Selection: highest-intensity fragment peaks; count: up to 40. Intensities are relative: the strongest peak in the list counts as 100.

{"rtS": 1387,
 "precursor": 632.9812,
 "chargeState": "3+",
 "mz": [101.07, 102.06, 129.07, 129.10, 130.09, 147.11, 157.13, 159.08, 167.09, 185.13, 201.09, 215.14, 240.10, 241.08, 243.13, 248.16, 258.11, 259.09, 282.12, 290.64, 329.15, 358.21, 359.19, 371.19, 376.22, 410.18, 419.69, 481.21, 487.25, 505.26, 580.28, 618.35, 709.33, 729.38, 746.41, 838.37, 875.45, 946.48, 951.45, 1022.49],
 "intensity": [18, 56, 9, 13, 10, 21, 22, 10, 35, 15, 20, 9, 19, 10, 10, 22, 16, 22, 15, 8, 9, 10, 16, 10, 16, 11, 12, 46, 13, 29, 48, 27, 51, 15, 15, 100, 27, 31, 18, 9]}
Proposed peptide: H(cam)SQAVEELAEQLEQTK
Est. probability: 40%
Not ruled out: (cam)-HSQAVEELAEQLEQTK (prob. 35%)
Peak annotations for the leading candidate:
mz,ion
101.07,imm Q
102.06,imm E
129.10,y1-H2O+
130.09,y1-NH3+
147.11,y1+
157.13,internal LA-CO
167.09,a1+
185.13,internal LA
201.09,internal AE
215.14,internal EL-CO
240.10,internal EQ-H2O
241.08,internal EE-H2O
243.13,internal EL
248.16,y2+
258.11,internal EQ
259.09,internal EE
282.12,b2+
290.64,b5++
329.15,internal AEQ
358.21,y3-H2O+
359.19,y3-NH3+
371.19,internal EQL
376.22,y3+
410.18,b3+
419.69,b7++
481.21,b4+
487.25,y4-H2O+
505.26,y4+
580.28,b5+
618.35,y5+
709.33,b6+
729.38,y6-NH3+
746.41,y6+
838.37,b7+
875.45,y7+
946.48,y8+
951.45,b8+
1022.49,b9+

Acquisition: Sample organism: Pteropus alecto. Experimental condition: strain: PaKi (bat kidney cell line); material: cell lysate immunoprecipitate; treatment: Sindbis virus (SINV-GFP) infection; dose: MOI 0.5; time: 24 h post infection; extract: J2 anti-dsRNA antibody pull-down. Digested with trypsin. Measured on Q Exactive HF (HCD).